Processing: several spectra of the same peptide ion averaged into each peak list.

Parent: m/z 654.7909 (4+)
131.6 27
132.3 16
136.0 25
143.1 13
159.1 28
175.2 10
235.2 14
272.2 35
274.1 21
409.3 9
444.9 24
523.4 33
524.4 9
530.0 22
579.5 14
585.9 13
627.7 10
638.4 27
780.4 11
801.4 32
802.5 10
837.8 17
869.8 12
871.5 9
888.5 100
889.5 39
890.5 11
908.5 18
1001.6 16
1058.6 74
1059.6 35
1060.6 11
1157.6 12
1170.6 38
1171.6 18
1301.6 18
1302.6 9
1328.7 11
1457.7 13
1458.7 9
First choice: SADFQERESYDMVGISYDNHPR
How sure: 99%
Could also be: none in contention
Modified residues: none
Chemical formula: C111H162N32O40S
Cleavages seen: 13 of 21
Organism: Zea mays
Order not fixed by the main ion series: S1-A2, F4-D11
Ions assigned:
131.6 27 n/a
132.3 16 n/a
136.0 25 immonium Y
143.1 13 n/a
159.1 28 b2
175.2 10 y1
235.2 14 n/a
272.2 35 y2
274.1 21 b3
409.3 9 y3
444.9 24 y7 2+
523.4 33 y4
524.4 9 y4 M+1
530.0 22 y9 2+
579.5 14 y10 2+
585.9 13 n/a
627.7 10 n/a
638.4 27 y5
780.4 11 n/a
801.4 32 y6
802.5 10 y6 M+1
837.8 17 n/a
869.8 12 n/a
871.5 9 y7-NH3
888.5 100 y7
889.5 39 y7 M+1
890.5 11 n/a
908.5 18 b16 2+
1001.6 16 y8
1058.6 74 y9
1059.6 35 y9 M+1
1060.6 11 n/a
1157.6 12 y10
1170.6 38 n/a
1171.6 18 n/a
1301.6 18 n/a
1302.6 9 n/a
1328.7 11 b11
1457.7 13 n/a
1458.7 9 n/a

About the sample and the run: This one is from Zea mays. Fragmentation used: HCD. Low-resolution MS/MS; allow 0.5 m/z on fragment masses.